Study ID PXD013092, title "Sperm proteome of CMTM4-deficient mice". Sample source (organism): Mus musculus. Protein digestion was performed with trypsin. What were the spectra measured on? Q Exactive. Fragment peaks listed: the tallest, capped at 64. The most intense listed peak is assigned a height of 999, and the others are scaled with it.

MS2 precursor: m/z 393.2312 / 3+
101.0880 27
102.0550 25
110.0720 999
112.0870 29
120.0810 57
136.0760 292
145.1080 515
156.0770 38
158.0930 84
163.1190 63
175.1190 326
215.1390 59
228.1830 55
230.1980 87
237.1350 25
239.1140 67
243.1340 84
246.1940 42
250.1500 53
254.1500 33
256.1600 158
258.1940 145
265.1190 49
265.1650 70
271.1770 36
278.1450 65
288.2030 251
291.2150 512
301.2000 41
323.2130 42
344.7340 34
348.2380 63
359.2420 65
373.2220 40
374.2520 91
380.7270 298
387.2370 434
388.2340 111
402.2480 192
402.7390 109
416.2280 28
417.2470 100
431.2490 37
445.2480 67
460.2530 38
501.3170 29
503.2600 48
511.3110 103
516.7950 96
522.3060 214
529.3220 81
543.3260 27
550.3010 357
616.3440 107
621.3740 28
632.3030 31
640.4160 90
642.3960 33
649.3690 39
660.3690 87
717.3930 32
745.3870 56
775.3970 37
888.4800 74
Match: [iTRAQ4plex]-IEYVHTK[iTRAQ4plex]
Certainty: very likely, 85%
Alternatives: none in contention
Modified residues: an iTRAQ 4-plex tag on the N-terminus and an iTRAQ 4-plex tag on K7; Molecular formula: C49[13C]6H88N12[15N]2O14; Theoretical neutral mass: 1176.6746 Da; Explained intensity: 57%; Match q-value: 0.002; Protein: Casein kinase I isoform alpha (Csnk1a1, Q8BK63); Precursor neutral mass: 1176.672 Da
Fragment assignments:
Imm-H 110.0720
whole tag 145.1080
y(1) 291.2150
b(2) 387.2370
b(3) 550.3010
Imm-Y 136.0760
a(3) 522.3060
y(3)-H2O^2 256.1600
b(1) 258.1940
y(3)-H2O 511.3110
y(2)-H2O 374.2520
a(1) 230.1980
y(3) 529.3220
y(3)^2 265.1650
HT internal 239.1140
a(2) 359.2420
b(4) 649.3690
a(4) 621.3740
Imm-E 102.0550
VH internal 237.1350